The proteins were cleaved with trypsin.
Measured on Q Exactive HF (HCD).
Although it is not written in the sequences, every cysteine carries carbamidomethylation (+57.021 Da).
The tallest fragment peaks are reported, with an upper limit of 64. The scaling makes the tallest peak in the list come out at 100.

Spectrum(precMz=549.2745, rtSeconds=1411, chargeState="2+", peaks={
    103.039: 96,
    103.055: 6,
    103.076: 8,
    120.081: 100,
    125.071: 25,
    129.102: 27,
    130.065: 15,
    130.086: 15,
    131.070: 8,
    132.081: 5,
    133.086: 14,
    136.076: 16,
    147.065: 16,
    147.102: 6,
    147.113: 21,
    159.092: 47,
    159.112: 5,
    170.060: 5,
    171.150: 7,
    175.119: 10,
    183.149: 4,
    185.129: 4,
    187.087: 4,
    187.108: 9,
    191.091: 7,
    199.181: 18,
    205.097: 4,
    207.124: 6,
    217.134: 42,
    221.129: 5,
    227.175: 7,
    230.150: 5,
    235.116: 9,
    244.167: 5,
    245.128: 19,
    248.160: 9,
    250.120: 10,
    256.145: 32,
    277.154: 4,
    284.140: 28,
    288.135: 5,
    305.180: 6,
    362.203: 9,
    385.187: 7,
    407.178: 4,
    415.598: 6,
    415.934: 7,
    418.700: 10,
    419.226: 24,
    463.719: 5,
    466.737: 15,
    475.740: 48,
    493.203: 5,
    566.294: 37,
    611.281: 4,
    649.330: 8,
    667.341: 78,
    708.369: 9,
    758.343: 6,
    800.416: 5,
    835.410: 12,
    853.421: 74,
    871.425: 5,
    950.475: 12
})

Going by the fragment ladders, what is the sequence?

Precursor: m/z 549.2745; charge: 2+; neutral mass: 1096.534 Da.

The y ions, taken from the C-terminus, build up from water plus a proton (19.018):
y1 147.113: +128.095 = K
y2 248.160: +101.047 = T
y3 305.180: +57.020 = G
y4 362.203: +57.023 = G
y5 419.226: +57.023 = G
y6 566.294: +147.068 = F
y7 667.341: +101.047 = T
y8 853.421: +186.080 = W
y9 950.475: +97.054 = P
From the last y ion to the whole peptide (MH+): 147.07 = F

FPWTFGGGTK matches; calculated mass 1096.534 Da.

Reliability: near certain, 99%
Matched peaks: immonium F = 120.081, y1-H2O = 129.102, y1-NH3 = 130.086, y1 = 147.113, immonium W = 159.092, int. FG = 205.097, a2 = 217.134, y2-H2O = 230.150, b2 = 245.128, y2 = 248.160, int. PW-CO = 256.145, int. PW = 284.140, int. WT = 288.135, y3 = 305.180, y4 = 362.203, int. PWT = 385.187, y8-NH3²⁺ = 418.700, y5 = 419.226, y9-H2O²⁺ = 466.737, y9²⁺ = 475.740, y6 = 566.294, y7-H2O = 649.330, y7 = 667.341, y8-H2O = 835.410, y8 = 853.421, y9 = 950.475